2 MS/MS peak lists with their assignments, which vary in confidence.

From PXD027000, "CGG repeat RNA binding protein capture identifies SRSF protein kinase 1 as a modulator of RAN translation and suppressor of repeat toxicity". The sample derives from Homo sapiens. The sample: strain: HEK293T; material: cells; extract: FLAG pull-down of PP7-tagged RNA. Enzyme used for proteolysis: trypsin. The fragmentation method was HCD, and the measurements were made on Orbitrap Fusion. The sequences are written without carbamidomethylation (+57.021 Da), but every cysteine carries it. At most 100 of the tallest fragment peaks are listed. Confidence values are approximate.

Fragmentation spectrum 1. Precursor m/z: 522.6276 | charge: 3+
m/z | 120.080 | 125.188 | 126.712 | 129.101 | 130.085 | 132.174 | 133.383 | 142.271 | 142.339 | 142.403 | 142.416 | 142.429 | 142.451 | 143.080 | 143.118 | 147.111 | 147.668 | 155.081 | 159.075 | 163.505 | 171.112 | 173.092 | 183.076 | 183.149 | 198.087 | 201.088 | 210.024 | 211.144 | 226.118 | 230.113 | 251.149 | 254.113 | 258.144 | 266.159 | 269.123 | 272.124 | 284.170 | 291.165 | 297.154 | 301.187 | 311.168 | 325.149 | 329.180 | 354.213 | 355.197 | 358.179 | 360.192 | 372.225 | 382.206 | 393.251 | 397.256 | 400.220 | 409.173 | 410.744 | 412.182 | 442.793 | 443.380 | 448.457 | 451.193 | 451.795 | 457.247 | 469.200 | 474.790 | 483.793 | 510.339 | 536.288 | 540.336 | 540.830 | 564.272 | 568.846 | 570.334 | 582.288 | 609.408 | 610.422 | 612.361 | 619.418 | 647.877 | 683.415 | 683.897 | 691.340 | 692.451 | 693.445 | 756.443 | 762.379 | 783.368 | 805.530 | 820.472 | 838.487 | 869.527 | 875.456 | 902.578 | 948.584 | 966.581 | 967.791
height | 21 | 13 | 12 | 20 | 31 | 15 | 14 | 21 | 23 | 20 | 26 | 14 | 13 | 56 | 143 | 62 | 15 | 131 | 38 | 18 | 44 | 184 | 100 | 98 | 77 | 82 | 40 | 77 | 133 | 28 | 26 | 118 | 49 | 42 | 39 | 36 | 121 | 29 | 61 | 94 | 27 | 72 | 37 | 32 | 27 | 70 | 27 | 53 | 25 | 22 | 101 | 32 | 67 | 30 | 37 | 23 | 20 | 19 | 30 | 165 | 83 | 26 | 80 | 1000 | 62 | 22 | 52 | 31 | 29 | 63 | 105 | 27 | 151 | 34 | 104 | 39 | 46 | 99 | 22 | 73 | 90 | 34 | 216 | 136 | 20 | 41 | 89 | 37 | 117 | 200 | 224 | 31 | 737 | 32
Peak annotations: 129.101: y1-H2O, 130.085: y1-NH3, 143.080: int. AA, 143.118: int. GL-CO, 147.111: y1, 159.075: int. AS, 171.112: int. GL, 173.092: a2, 183.076: b2-H2O, 183.149: int. LP-CO, 201.088: b2, 211.144: int. LP, 230.113: int. AAS, 251.149: int. IH, 254.113: b3-H2O, 258.144: int. SGL, 266.159: y2-H2O, 272.124: b3, 284.170: y2, 325.149: b4-H2O, 329.180: int. ASGL, 355.197: int. SGLP, 358.179: int. PLM[Oxidation], 360.192: int. LM[Oxidation]V, 397.256: y3, 412.182: b5-H2O, 451.795: y8-CH4SO++, 457.247: int. PLM[Oxidation]V, 469.200: b6-H2O, 483.793: y8++, 510.339: y4, 540.336: y9++, 568.846: y10++, 570.334: int. PLM[Oxidation]VI, 582.288: b7-H2O, 609.408: y5, 612.361: y11++, 647.877: y12++, 683.415: int. PLM[Oxidation]VII, 756.443: y6, 805.530: y7-CH4SO, 869.527: y7, 902.578: y8-CH4SO, 966.581: y8
What it could be:
  EAAASGLPLM[Oxidation]VIIHK (almost certain)

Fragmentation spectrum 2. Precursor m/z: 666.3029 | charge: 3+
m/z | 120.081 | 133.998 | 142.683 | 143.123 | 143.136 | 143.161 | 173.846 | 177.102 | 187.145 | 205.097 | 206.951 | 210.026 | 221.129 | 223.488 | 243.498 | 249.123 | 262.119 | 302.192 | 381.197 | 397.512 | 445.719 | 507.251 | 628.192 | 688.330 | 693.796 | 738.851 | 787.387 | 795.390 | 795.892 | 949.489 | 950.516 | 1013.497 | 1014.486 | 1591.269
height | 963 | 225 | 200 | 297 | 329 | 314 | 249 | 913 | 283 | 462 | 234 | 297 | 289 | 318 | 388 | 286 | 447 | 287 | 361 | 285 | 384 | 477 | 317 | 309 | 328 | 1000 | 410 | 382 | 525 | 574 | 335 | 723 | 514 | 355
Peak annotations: no ion series assigned
What it could be: unknown